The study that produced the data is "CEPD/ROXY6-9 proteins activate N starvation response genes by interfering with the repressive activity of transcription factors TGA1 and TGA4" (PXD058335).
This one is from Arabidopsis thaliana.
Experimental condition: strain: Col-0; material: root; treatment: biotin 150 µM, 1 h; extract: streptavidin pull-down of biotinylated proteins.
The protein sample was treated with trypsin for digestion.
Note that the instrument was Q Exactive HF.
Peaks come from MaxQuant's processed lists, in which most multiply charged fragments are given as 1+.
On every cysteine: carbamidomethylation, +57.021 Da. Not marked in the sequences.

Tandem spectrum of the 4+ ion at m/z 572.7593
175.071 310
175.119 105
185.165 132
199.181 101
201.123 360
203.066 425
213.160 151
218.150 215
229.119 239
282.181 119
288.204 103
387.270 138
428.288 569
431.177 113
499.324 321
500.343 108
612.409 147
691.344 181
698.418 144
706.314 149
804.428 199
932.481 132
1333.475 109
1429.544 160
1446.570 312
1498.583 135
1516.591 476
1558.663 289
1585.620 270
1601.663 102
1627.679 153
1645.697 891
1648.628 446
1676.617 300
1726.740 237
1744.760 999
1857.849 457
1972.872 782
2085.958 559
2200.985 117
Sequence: none found
Precursor neutral mass: 2287.008 Da